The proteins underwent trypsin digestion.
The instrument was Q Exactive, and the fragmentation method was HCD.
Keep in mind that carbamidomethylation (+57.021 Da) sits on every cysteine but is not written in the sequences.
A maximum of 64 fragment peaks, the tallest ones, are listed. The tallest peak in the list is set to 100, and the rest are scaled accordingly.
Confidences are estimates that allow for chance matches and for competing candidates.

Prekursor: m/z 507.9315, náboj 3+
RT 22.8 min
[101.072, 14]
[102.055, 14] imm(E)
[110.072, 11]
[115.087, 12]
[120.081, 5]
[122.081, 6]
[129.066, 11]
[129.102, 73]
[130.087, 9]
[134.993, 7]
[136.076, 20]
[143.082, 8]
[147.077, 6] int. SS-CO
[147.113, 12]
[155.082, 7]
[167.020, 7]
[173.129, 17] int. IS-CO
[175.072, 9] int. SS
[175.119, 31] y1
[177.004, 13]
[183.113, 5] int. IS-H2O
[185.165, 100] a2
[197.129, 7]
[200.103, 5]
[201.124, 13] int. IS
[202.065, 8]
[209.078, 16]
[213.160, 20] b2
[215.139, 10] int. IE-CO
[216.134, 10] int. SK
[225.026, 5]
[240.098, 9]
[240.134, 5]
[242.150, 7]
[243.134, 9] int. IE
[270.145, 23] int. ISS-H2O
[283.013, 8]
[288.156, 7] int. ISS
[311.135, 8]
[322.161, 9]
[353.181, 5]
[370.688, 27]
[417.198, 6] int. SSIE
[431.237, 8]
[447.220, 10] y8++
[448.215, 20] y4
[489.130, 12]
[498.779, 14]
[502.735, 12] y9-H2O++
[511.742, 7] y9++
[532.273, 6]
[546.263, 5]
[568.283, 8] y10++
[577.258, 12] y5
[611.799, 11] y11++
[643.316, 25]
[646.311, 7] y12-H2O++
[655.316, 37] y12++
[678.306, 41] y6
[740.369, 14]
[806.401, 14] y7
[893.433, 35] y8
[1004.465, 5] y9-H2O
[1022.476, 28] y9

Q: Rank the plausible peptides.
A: VISSIESKTEGSER
Assignment confidence: high, 99%
Not ruled out: none